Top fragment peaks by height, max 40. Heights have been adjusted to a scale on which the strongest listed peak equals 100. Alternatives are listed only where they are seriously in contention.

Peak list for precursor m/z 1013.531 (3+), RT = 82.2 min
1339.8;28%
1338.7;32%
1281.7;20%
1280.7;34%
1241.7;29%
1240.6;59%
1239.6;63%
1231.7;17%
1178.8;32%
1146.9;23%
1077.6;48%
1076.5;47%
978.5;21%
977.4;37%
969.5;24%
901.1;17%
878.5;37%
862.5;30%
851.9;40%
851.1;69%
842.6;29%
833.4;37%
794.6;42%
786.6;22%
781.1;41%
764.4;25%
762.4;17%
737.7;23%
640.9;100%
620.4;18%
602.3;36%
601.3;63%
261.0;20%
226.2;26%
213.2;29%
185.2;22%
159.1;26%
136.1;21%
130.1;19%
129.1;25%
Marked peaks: 851.1 = b16²⁺; 601.3 = y5; 1239.6 = y10; 1240.6 = y10 M+1; 1076.5 = y9; 794.6 = b15²⁺; 878.5 = y7; 833.4 = b8; 977.4 = y8; 1338.7 = y11; 213.2 = b2; 1339.8 = y11 M+1; 159.1 = immonium W; 764.4 = y6; 129.1 = y1-H2O; 737.7 = b14²⁺; 185.2 = a2; 136.1 = immonium Y; 978.5 = y8 M+1; 261.0 = y2; 620.4 = y10²⁺; 762.4 = b7
Shortlist: {"LVEGILHAPENGWGNLVYVVNYPKDNK": "99%"}
Modifications: none
Chemical formula: C140H212N36O40
Calculated mass: 3037.5662 Da
Share of listed intensity explained: 56%
Backbone bonds with an ion: 13 of 26
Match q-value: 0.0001
Stretches of unproven order: L1-V2, E3-H7, P9-G14, P23-D25, N26-K27

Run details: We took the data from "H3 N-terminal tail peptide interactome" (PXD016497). The sample is from Xenopus laevis. Conditions of this sample: material: egg extract; extract: biotinylated H3.3 N-terminal tail peptide pull-down, streptavidin beads. Proteins were subjected to digestion with trypsin. Instrument: Orbitrap Fusion (fragmentation by HCD). Expect fragment mass errors of up to 0.5 m/z.